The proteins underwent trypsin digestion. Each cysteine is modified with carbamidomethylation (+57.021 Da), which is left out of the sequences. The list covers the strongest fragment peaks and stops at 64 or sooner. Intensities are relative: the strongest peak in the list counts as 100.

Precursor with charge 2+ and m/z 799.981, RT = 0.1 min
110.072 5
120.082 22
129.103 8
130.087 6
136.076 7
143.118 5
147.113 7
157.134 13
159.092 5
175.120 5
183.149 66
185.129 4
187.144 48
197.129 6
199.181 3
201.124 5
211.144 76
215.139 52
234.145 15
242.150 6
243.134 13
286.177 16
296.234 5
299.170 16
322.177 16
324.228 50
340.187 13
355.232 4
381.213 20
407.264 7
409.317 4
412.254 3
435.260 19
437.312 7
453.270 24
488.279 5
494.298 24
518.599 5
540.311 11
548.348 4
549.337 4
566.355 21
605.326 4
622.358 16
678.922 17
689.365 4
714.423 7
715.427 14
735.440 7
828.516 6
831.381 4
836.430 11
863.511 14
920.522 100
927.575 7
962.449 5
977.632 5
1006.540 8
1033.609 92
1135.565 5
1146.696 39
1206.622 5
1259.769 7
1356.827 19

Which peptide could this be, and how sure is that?
1) ELPLILGQLQIFSK, probability 99%

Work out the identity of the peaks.
m/z 120.082: Imm-F
m/z 129.103: y1-H2O
m/z 130.087: y1-NH3
m/z 147.113: y1
m/z 183.149: int. LP-CO
m/z 211.144: int. LP
m/z 215.139: a2
m/z 234.145: y2
m/z 242.150: int. QL
m/z 243.134: b2
m/z 299.170: int. LGQ
m/z 322.177: b3-H2O
m/z 324.228: int. LPL
m/z 340.187: b3
m/z 355.232: int. LQI
m/z 381.213: y3
m/z 412.254: int. ILGQ
m/z 435.260: b4-H2O
m/z 437.312: int. LPLI
m/z 453.270: b4
m/z 494.298: y4
m/z 548.348: b5-H2O
m/z 566.355: b5
m/z 605.326: y5-NH3
m/z 622.358: y5
m/z 678.922: y12++
m/z 735.440: y6
m/z 920.522: y8
m/z 1033.609: y9
m/z 1146.696: y10
m/z 1259.769: y11
m/z 1356.827: y12